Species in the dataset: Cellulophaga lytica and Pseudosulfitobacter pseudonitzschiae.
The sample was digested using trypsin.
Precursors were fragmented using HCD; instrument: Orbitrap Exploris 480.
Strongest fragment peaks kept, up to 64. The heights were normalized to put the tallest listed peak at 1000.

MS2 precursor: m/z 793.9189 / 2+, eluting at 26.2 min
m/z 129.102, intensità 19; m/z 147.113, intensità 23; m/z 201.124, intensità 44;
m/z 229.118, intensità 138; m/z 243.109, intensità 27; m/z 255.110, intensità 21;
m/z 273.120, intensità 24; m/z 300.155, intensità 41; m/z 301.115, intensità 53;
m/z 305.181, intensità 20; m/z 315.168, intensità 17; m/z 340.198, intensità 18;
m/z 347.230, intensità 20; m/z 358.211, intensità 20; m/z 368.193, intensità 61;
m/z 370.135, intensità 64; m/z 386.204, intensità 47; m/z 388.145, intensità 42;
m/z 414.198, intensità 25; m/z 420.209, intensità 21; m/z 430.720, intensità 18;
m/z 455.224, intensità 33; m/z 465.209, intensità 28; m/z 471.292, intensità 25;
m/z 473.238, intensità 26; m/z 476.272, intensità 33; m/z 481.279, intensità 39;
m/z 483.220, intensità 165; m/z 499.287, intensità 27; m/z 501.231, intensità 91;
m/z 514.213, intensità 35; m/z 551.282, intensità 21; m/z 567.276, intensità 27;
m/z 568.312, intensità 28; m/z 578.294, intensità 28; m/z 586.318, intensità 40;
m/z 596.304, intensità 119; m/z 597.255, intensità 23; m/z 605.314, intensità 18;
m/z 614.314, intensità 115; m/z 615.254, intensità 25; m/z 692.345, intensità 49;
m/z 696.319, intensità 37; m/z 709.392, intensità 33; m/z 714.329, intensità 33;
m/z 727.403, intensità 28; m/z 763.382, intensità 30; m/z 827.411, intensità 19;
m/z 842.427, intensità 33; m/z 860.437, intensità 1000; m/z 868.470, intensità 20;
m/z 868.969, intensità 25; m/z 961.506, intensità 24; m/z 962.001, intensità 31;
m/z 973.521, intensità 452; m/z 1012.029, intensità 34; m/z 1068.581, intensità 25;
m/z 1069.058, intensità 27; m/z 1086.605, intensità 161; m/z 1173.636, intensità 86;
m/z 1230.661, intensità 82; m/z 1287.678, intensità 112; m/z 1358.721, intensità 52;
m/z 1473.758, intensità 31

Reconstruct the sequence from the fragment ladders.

The neutral mass calculated from the precursor m/z 793.9189 and charge 2+ is 1585.823 Da.

y series (read from the C-terminus; start 19.018, water plus a proton):
y1 147.113: +128.095 = K
y3 347.230: +200.117 = tentatively L/I + S, or T + V, order unknown
y4 476.272: +129.042 = E
y5 605.314: +129.042 = E
y6 692.345: +87.031 = S
y7 763.382: +71.037 = A
y8 860.437: +97.055 = P
y9 973.521: +113.084 = L/I
y10 1086.605: +113.084 = L/I
y11 1173.636: +87.031 = S
y12 1230.661: +57.025 = G
y13 1287.678: +57.017 = G
y14 1358.721: +71.043 = A
Mass difference, last y ion to MH+: 228.11 = tentatively D + L/I, or E + V, or M + P, order unknown

Reading the b ions from the N-terminus, with a proton (1.007) as the start:
b2 229.118: +228.111 = tentatively D + L/I, or E + V, or M + P, order unknown
b3 300.155: +71.037 = A
b? 414.198: +114.043 = a mass that would fit N, or G + G
b? 501.231: +87.033 = S
b? 614.314: +113.083 = L/I
b? 727.403: +113.089 = L/I

Putting the steps together: [228.111 Da]AGGSLLPASEE[200.117 Da]K. This is not a full sequence. Mass does not tell L from I, so L stands for either.

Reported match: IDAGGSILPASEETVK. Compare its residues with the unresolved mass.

228.111 Da is ID, whose residues add up to 228.111.
200.117 Da is TV, whose residues add up to 200.116.
The peptide's calculated mass is 1585.820 Da.

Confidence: confident, 99%
Marked peaks: 129.10 y1-18, 147.11 y1, 201.12 a2, 229.12 b2, 273.12 internal-AGGS, 300.16 b3, 301.12 internal-DAGG, 315.17 internal-GGSI, 347.23 y3, 386.20 a5, 414.20 b5, 430.72 y8^2+, 473.24 a6, 476.27 y4, 483.22 b6-18, 501.23 b6, 514.21 internal-PASEE, 586.32 a7, 596.30 b7-18, 605.31 y5, 614.31 b7, 692.35 y6, 709.39 b8-18, 727.40 b8, 763.38 y7, 842.43 y8-18, 860.44 y8, 973.52 y9, 1086.61 y10, 1173.64 y11, 1230.66 y12, 1287.68 y13, 1358.72 y14